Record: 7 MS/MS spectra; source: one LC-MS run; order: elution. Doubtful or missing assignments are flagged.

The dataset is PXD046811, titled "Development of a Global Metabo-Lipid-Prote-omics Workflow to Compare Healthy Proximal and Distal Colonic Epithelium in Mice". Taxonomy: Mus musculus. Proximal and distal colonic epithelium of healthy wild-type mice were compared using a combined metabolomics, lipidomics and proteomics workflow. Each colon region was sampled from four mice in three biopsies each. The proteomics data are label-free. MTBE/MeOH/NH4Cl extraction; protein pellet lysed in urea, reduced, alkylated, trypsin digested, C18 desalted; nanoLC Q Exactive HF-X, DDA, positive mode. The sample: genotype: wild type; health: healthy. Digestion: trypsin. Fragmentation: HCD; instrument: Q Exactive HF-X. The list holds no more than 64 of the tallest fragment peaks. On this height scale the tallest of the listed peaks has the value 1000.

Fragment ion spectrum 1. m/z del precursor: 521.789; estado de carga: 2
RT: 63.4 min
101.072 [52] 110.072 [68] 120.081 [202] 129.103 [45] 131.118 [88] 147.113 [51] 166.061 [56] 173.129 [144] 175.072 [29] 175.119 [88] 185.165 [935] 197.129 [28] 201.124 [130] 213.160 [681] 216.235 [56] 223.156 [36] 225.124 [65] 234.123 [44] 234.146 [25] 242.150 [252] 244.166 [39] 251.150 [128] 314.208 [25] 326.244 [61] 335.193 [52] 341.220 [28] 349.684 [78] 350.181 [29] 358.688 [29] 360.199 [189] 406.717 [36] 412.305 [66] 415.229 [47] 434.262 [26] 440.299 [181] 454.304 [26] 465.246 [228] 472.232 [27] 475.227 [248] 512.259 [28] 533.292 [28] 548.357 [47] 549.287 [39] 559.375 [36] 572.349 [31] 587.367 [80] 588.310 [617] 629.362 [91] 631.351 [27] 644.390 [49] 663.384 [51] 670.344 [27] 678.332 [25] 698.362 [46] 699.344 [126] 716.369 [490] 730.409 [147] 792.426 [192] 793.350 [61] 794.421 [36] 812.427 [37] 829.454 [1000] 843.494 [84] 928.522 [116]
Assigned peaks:
- y1 +R, 175.119
- y4 +IFL, 548.357
- y5 +D, 663.384
- y6 +E, 792.426
- y7++ +H, 465.246
- b2 +LH, 251.150
- a2, 223.156
- H immonium, 110.072
- F immonium, 120.081
Peptide candidates:
1. LHEDIFLR, 90%
Likely also present: IVLQIDNAR (2+), giving b2 213.160, b3 326.244, y3 360.199, b4 454.304, y4 475.227, y5 588.310, y6 716.369, y7 829.454, y8 928.522

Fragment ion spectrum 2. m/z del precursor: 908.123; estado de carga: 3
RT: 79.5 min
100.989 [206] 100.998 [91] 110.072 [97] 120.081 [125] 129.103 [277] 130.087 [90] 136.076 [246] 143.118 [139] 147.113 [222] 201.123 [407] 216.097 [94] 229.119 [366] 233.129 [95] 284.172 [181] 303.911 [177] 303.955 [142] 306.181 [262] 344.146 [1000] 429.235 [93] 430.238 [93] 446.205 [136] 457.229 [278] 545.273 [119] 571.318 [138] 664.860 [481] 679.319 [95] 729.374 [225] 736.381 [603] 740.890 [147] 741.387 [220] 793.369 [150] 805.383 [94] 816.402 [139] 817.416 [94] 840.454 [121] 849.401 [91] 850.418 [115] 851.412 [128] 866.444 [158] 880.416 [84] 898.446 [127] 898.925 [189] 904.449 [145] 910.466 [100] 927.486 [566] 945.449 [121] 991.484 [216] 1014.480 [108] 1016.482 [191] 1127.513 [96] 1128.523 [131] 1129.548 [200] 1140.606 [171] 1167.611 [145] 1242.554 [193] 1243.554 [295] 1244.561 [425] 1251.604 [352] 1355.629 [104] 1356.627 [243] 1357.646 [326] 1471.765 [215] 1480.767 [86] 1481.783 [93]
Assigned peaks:
- y1 +K, 147.113
- y2 +H, 284.172
- y8, 840.454
- y9 +S, 927.486
- y11 +NV, 1140.606
- y14 +PSF, 1471.765
- y14++, 736.381
- y16++ +PY, 866.444
- b9, 805.383
- b10 +V, 904.449
- b11 +S, 991.484
- b13 +PY, 1251.604
- b18++, 898.446
- y1-H2O, 129.103
- y1-NH3, 130.087
- y9-NH3, 910.466
- GSA internal, 216.097
- PSFN internal, 446.205
- PSFNV internal, 545.273
- H immonium, 110.072
- F immonium, 120.081
- Y immonium, 136.076
Peptide candidates:
1. SYKGGPGSAVSPYPSFNVSSDVAALHK, 90%

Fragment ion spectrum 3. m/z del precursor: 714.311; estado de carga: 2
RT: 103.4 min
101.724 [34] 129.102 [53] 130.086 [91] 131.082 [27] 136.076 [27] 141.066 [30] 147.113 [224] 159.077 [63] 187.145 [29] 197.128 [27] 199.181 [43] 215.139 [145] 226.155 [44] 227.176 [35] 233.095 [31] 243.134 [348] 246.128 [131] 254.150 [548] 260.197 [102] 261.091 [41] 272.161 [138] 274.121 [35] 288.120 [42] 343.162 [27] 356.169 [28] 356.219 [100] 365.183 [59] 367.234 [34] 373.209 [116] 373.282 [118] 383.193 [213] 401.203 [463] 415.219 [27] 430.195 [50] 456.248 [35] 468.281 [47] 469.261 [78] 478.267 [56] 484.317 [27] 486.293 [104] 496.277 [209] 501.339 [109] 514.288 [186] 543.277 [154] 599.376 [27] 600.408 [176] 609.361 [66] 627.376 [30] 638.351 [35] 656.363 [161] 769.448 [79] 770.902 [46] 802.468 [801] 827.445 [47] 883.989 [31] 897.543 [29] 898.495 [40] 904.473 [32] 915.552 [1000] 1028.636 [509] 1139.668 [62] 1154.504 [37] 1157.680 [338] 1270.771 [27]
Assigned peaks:
- y1 +K, 147.113
- y10, 1154.504
- b2 +C(+57.02)L, 274.121
- y1-H2O, 129.102
- y1-NH3, 130.086
- a2, 246.128
Peptide candidates:
1. C(+57.02)LEDMFDALEGK, 60%
Likely also present: GTIEILSDVQLIK (2+), giving b2 159.077, y2 260.197, b3 272.161, y3 373.282, b4 401.203, y4 501.339, b5 514.288, y5 600.408, y7 802.468, y8 915.552, y9 1028.636, y10 1157.680

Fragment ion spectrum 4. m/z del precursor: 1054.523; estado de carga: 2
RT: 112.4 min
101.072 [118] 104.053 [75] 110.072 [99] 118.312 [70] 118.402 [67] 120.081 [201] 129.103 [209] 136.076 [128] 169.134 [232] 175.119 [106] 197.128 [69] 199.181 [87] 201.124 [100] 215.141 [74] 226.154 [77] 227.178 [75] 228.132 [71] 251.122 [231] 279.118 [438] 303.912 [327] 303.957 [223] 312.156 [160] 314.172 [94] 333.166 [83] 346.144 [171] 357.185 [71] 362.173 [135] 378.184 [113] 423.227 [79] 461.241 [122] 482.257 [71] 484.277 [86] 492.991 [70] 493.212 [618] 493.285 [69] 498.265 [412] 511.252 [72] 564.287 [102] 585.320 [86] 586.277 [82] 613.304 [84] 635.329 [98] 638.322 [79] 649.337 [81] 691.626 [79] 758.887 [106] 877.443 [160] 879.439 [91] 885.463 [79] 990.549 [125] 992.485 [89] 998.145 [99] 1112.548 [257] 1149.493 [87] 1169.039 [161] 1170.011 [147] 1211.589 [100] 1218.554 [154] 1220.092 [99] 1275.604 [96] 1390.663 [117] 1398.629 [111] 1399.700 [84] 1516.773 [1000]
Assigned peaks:
- y1 +R, 175.119
- y5, 649.337
- y7 +LD, 877.443
- y13, 1516.773
- y13++, 758.887
- b2 +MF, 279.118
- b3 +V, 378.184
- b4 +D, 493.212
- a2, 251.122
- DVP internal, 312.156
- VDV internal, 314.172
- FVD internal, 362.173
- FVDV internal, 461.241
- M immonium, 104.053
- F immonium, 120.081
Peptide candidates:
1. MFVDVPDNTVILDEMTLR, 90%

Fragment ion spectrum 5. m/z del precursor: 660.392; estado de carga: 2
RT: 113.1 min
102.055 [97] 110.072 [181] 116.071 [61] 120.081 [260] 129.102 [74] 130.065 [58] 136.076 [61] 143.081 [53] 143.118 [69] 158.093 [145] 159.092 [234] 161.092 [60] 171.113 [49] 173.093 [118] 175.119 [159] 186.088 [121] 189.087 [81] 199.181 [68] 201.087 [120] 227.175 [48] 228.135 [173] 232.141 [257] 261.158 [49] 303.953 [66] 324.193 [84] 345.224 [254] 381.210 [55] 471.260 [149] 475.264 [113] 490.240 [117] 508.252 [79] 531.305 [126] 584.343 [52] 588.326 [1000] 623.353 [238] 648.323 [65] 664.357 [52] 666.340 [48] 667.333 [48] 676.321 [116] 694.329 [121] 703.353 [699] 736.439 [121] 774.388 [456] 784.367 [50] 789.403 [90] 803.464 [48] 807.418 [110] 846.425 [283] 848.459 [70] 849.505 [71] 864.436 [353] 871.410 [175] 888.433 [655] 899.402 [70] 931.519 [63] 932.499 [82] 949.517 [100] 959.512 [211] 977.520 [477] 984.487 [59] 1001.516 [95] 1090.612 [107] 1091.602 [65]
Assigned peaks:
- y5, 623.353
- y6 +L, 736.439
- b3 +(-17.03)-QLV, 324.193
- b4 +F, 471.260
- b5 +L, 584.343
- y1-H2O, 129.102
- E immonium, 102.055
- H immonium, 110.072
- F immonium, 120.081
Peptide candidates:
1. (-17.03)-QLVFLLPEHLK, 90%
Likely also present: EALGHWLGLLNADGWIGR (3+), giving y1 175.119, b2 201.087, y2 232.141, y3 345.224, b5 508.252, y4 531.305, y5 588.326, b6 694.329, y6 703.353, y7 774.388, b7 807.418, b8 864.436, y8 888.433, b9 977.520, y9 1001.516, b10 1090.612

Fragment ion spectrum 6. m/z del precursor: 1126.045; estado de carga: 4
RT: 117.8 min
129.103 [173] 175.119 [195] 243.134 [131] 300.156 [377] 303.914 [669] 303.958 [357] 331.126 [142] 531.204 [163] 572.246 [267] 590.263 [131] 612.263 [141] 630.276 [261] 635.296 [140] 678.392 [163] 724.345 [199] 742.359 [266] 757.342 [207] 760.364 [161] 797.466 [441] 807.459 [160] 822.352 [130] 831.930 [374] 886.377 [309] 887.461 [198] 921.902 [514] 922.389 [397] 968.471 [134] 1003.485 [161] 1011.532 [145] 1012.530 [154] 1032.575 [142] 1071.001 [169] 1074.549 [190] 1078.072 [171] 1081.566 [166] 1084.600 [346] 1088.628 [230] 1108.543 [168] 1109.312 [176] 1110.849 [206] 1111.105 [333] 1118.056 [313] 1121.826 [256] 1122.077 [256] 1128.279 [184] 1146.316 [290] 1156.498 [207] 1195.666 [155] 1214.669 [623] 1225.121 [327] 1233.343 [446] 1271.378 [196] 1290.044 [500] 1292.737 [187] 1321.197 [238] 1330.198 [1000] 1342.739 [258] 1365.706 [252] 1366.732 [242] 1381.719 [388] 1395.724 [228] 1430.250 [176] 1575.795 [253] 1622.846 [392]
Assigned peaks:
- y1 +R, 175.119
- y7, 807.459
- y10 +PAI, 1088.628
- y15, 1575.795
- y20++, 1074.549
- y23++ +SIT, 1225.121
- y25++ +PI, 1330.198
- y26++ +A, 1365.706
- y27++ +E, 1430.250
- b2++ +KK, 129.103
- b9, 1156.498
- b10++ +I, 635.296
- b12++ +ED, 757.342
- b14++ +EE, 886.377
- b15++ +A, 921.902
- y25-H2O++, 1321.197
Peptide candidates:
1. KKDYC(+57.02)GC(+57.02)MIIEDEEAPISITLDDTKPDGSMPAIMGFILAR, 90%

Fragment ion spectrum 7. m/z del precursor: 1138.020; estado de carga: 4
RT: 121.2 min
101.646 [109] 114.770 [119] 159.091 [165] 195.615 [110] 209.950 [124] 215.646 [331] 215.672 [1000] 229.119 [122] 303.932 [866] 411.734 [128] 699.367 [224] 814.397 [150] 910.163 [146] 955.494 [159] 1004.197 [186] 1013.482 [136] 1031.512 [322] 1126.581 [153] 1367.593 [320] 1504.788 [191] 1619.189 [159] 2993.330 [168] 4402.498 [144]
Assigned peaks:
- y6, 699.367
- y7 +D, 814.397
- y10 +QAI, 1126.581
- b21++, 1367.593
- b26++, 1619.189
- W immonium, 159.091
Peptide candidates:
1. SEMIWNFHC(+57.02)WVESWMTRPDLQPGYEGWQAIDPTPQEK, 60%